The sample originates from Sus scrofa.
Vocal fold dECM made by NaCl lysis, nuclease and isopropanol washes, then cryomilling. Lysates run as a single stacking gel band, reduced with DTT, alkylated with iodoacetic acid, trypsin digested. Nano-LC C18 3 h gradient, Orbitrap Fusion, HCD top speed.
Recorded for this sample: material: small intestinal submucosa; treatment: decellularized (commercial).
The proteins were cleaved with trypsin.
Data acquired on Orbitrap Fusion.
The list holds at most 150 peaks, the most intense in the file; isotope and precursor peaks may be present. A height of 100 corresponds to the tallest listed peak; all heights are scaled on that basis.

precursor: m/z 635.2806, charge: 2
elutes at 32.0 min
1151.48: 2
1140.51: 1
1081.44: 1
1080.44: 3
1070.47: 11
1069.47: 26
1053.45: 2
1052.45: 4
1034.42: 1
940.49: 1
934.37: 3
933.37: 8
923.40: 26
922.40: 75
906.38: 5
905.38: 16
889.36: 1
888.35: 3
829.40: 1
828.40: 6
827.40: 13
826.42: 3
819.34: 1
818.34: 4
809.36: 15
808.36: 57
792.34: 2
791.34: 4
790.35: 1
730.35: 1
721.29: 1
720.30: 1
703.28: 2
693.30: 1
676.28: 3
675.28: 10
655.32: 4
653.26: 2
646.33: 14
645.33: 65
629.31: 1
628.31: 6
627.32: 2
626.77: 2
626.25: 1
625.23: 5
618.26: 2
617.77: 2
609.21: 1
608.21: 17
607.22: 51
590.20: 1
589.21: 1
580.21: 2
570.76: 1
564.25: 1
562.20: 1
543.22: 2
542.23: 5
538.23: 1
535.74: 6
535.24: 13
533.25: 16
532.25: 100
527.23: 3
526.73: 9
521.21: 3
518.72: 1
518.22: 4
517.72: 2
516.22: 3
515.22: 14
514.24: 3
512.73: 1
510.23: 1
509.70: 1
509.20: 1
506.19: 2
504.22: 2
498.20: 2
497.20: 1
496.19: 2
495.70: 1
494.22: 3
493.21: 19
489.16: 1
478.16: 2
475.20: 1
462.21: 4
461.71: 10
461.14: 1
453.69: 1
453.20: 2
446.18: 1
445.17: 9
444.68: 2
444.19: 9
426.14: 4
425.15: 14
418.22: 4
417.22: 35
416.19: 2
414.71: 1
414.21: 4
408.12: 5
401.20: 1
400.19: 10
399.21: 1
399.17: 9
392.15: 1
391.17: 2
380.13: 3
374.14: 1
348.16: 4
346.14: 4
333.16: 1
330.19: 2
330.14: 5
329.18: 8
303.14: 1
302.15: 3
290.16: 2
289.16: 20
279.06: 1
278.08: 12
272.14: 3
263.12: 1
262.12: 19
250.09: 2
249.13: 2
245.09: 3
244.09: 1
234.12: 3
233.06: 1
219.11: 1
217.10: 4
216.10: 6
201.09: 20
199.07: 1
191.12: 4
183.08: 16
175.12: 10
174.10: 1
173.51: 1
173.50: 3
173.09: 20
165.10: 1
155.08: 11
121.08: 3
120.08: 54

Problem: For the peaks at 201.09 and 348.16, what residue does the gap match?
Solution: Spacing 147.07 -> phenylalanine (F), residue mass 147.07.

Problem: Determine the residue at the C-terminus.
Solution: That is arginine (R).

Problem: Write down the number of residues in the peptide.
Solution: 10 residues.

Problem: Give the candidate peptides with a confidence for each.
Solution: EAFNM(+31.99)IDQNR (high)

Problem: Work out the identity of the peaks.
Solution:
mz,ion
120.08,immonium F
121.08,immonium F iso1
173.09,a2
174.10,a2 iso1
175.12,y1
183.08,b2-H2O
191.12,internal AF-CO
201.09,b2
216.10,internal DQ-CO
219.11,internal AF
234.12,internal FN-CO
244.09,internal DQ
250.09,internal NM(+31.99)-CO
262.12,internal FN
263.12,internal FN iso1
272.14,y2-NH3
278.08,internal NM(+31.99)
289.16,y2
290.16,y2 iso1
330.14,b3-H2O
333.16,internal AFN
348.16,b3
391.17,internal NM(+31.99)I
392.15,internal M(+31.99)ID
399.21,y3-H2O
400.19,y3-NH3
401.20,y3-NH3 iso1
417.22,y3
418.22,y3 iso1
425.15,internal FNM(+31.99)
444.19,b4-H2O
445.17,b4-NH3
446.18,b4-NH3 iso1
453.20,y7-NH3(2+)
453.69,y7-NH3(2+) iso1
461.71,y7(2+)
462.21,y7(2+) iso1
506.19,internal NM(+31.99)ID
514.24,y4-H2O
515.22,y4-NH3
516.22,y4-NH3 iso1
526.73,y8-NH3(2+)
527.23,y8-NH3(2+) iso1
532.25,y4
533.25,y4 iso1
535.24,y8(2+)
535.74,y8(2+) iso1
538.23,internal FNM(+31.99)I
570.76,y9(2+)
607.22,b5-H2O
625.23,b5
626.77,p-NH3(2+)
627.32,y5-H2O
628.31,y5-NH3
629.31,y5-NH3 iso1
645.33,y5
646.33,y5 iso1
720.30,b6-H2O
721.29,b6-NH3
790.35,y6-H2O
791.34,y6-NH3
792.34,y6-NH3 iso1
808.36,y6
809.36,y6 iso1
905.38,y7-NH3
906.38,y7-NH3 iso1
922.40,y7
923.40,y7 iso1
1052.45,y8-NH3
1053.45,y8-NH3 iso1
1069.47,y8
1070.47,y8 iso1
1140.51,y9

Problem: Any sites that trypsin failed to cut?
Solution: No missed cleavages.

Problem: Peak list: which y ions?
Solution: y1, y2, y3, y4, y5, y6, y7, y8 and y9.